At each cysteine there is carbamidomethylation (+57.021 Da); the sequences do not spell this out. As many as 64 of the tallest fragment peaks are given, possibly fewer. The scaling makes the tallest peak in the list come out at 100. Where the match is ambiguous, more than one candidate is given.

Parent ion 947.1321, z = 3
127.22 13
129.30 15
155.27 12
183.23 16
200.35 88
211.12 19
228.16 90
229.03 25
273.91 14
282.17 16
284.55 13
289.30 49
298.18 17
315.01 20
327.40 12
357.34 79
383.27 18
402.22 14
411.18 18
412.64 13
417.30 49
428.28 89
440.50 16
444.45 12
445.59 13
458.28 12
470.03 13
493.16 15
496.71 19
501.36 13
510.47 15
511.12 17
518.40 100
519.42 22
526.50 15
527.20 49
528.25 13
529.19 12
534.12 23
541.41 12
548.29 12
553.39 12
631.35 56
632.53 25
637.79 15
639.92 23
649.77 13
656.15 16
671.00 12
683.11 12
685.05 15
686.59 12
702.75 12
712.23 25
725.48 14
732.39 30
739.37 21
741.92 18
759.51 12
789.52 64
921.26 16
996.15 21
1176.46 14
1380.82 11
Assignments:
y2 +NR: 289.30
y3 +Q: 417.30
y4 +T: 518.40
y5 +L: 631.35
y6 +T: 732.39
y7 +G: 789.52
y10 +DK(carb)T: 1176.46
b2 +NL: 228.16
b3 +E: 357.34
b4 +A: 428.28
b5 +V: 527.20
y4-NH3: 501.36
b2-NH3: 211.12
b4-NH3: 411.18
b7-H2O: 739.37
a2: 200.35
y4 M+1: 519.42
b5 M+1: 528.25
y5 M+1: 632.53
Top hit: NLEAVETLGSTSTICSDK(carb)TGTLTQNR 90%
Modified residues: carbamylation on K18
Precursor error: +2.8 ppm
Share of listed intensity explained: 57%
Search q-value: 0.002
Observed mass: 2838.374 Da
Residues the ladder does not order: N1-L2, E6-S16, D17-T19, N25-R26

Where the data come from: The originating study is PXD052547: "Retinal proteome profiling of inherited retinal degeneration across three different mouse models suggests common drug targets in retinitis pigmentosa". The sample derives from Mus musculus. The study profiles the retinal proteome of three inherited retinal degeneration mouse models (rd10, RhoP23H/WT and Rpe65 knockout) against age- and sex-matched wild-type mice to find shared disease pathways and drug targets in retinitis pigmentosa. Cohorts were raised at two institutions and measured in three facilities with data-dependent or data-independent acquisition. The runs here are P23H heterozygous retinas from one data-dependent acquisition cohort. Sample details: material: retina; genotype: RhoP23H/WT heterozygous; health: retinitis pigmentosa model (autosomal dominant). The proteins were cleaved with trypsin. Instrument: Orbitrap Fusion Lumos, HCD. Fragment tolerance: 0.5 m/z.